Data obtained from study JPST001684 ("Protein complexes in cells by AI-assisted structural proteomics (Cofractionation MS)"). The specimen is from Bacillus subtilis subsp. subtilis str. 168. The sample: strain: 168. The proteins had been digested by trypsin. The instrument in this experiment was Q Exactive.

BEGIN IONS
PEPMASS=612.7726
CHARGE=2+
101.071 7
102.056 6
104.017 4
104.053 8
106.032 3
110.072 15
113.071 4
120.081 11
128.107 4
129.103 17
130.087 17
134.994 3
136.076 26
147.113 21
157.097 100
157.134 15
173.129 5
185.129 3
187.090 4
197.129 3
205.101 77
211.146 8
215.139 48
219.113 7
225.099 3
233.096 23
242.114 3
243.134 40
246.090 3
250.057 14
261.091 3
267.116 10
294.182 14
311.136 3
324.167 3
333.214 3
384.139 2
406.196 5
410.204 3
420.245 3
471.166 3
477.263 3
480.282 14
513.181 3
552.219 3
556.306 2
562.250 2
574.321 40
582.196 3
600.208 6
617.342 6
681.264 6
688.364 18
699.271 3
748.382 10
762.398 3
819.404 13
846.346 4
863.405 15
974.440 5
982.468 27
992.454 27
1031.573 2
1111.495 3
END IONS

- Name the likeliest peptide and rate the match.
  TMEDMHSVFK (99%)

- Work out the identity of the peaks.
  {"147.11": "y1", "294.18": "y2", "480.28": "y4", "617.34": "y5", "748.38": "y6", "863.41": "y7", "992.45": "y8", "562.25": "y9++", "233.10": "b2", "129.10": "y1-H2O", "130.09": "y1-NH3", "974.44": "y8-H2O", "205.10": "a2", "324.17": "HSV internal", "471.17": "DMHS internal", "513.18": "EDMH internal", "102.06": "E immonium", "104.05": "M immonium", "110.07": "H immonium", "120.08": "F immonium"}

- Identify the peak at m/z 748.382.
  What appears at m/z 748.382 is y6, namely the last 6 residues (MHSVFK), charge 1+.